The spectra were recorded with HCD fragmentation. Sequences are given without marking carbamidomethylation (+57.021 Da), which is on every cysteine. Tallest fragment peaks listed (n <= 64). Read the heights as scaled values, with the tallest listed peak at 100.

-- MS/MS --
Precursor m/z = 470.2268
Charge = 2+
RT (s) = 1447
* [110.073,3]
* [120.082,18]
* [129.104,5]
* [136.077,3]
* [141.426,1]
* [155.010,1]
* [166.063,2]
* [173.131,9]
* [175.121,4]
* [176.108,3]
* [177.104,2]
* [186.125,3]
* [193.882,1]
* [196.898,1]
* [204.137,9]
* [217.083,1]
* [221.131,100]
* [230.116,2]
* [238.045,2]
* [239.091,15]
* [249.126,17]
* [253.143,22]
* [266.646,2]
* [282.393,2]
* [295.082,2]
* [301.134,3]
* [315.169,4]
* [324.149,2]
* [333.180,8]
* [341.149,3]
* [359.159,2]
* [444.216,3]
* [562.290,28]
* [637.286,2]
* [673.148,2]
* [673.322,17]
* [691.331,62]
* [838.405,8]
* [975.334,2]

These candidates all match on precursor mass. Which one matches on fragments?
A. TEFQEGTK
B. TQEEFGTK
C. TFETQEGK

C, namely TFETQEGK. Matched b and y fragment ions: 2 for A, 3 for B and 6 for C.

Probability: 99%
Peak identities: Imm-F = 120.082, y1-H2O = 129.104, y2-H2O = 186.125, y2 = 204.137, a2 = 221.131, int(TQ) = 230.116, b2 = 249.126, y3-H2O = 315.169, y3 = 333.180, int(ETQ-H2O) = 341.149, int(ETQ) = 359.159, y4-NH3 = 444.216, y5 = 562.290, y6-H2O = 673.322, y6 = 691.331, y7 = 838.405